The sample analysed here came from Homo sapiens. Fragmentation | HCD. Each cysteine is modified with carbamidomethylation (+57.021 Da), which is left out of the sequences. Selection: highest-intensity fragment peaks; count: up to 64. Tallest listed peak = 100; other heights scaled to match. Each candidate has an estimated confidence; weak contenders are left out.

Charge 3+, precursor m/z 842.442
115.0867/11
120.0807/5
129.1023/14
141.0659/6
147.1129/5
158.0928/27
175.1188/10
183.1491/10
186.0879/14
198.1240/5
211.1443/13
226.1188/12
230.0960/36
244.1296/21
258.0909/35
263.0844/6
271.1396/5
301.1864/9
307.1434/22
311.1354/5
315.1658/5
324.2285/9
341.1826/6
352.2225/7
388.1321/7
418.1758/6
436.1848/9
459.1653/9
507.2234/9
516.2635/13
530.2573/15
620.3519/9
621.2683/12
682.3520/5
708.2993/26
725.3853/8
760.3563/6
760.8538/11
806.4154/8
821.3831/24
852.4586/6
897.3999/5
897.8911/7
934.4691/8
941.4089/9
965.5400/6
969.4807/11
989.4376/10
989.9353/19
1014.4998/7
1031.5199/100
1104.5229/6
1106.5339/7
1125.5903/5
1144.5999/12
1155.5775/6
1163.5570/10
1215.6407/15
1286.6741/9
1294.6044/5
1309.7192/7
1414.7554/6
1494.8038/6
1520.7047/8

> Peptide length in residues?
A total of 23 residues.

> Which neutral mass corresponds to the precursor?
2524.304 Da, where the mass equals 3 times (m/z − 1.00728).

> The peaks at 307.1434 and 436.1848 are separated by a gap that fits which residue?
The interval measures 129.0414 and matches glutamate (E), residue mass 129.0426.

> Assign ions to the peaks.
y9: 1031.52
a2: 158.09
y6: 708.30
y7: 821.38
y2: 307.14
int. N[Deamidated]K: 244.13
y11: 1215.64
b5: 530.26
y1-H2O: 129.10
b2: 186.09
y9 2+: 516.26
int. LP: 211.14
y5: 621.27
y10: 1144.60
int. LP-CO: 183.15
int. LPL: 324.23
y3: 436.18
y12: 1286.67
y4: 507.22
y8: 934.47
y9-NH3: 1014.50
int. PDK: 341.18
b14: 1494.80
y3-H2O: 418.18
y5 2+: 311.14
int. QAA: 271.14
int. AN[Deamidated]K: 315.17
y1: 147.11
b13-H2O 2+: 682.35

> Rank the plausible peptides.
NAN[Deamidated]KTPDKLQQAALPLLSNAECK 90%; N[Deamidated]ANKTPDKLQQAALPLLSNAECK 5%